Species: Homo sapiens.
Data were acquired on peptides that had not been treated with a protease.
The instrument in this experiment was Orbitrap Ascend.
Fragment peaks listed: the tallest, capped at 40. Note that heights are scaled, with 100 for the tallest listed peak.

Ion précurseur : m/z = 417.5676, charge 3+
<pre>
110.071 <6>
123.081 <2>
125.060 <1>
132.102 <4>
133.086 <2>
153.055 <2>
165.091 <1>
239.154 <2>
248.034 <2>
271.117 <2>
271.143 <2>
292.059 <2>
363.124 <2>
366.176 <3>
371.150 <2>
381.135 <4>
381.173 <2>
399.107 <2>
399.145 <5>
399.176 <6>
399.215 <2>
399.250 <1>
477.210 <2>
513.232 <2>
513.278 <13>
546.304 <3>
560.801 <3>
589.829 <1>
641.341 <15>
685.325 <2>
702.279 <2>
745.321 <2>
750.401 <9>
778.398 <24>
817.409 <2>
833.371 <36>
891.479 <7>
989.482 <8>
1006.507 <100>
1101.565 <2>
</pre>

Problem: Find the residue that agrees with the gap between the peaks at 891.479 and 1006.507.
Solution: The two peaks differ by 115.028; this matches aspartate (D), residue mass 115.027.

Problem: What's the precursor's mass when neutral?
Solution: 1249.681 Da, from (m/z − 1.00728) × 3.

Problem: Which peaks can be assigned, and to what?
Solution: 110.07 = immonium H, 132.10 = y1+, 366.18 = internal-HLD, 513.28 = b4+, 641.34 = b5+, 750.40 = a6+, 778.40 = b6+, 891.48 = b7+, 989.48 = b8-NH3+, 1006.51 = b8+

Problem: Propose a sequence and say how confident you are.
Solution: RQLDQHLDLL
Posterior probability: 99%

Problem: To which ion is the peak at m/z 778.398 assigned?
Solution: mz=778.398; ion=b6+; description=the first 6 residues (RQLDQH), charge 1+

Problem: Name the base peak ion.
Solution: The ion b8+ accounts for m/z 1006.507: the first 8 residues (RQLDQHLD), charge 1+.

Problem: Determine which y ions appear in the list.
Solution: y1.

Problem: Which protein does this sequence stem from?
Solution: Laminin subunit beta-2 (LAMB2, P55268), residues 1312 to 1321.